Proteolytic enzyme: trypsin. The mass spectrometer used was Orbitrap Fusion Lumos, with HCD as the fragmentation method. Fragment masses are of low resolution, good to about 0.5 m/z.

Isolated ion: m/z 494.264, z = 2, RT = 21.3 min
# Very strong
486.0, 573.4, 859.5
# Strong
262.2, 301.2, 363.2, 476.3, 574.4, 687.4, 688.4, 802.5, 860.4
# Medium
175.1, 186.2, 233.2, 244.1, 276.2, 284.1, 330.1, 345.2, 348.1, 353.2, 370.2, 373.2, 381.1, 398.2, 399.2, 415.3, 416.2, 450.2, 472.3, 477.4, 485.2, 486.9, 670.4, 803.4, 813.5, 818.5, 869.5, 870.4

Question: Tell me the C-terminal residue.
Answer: That is arginine (R).

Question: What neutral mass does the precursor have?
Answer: 986.513 Da, from (m/z − 1.00728) × 2.

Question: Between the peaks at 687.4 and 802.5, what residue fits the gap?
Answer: Delta = 115.1; match: aspartate (D) (residue mass 115.0).

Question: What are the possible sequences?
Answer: KGDNPSITR
Confidence: high

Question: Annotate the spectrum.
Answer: 175.1 (y1), 276.2 (y2), 476.3 (y4), 573.4 (y5), 687.4 (y6), 802.5 (y7), 859.5 (y8), 186.2 (b2), 301.2 (b3), 415.3 (b4), 813.5 (b8), 670.4 (y6-NH3), 284.1 (b3-NH3), 398.2 (b4-NH3), 477.4 (y4 13C), 574.4 (y5 13C), 688.4 (y6 13C), 803.4 (y7 13C), 860.4 (y8 13C)

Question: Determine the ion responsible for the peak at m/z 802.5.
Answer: Assignment for m/z 802.5: y7, i.e. the last 7 residues (DNPSITR), charge 1+.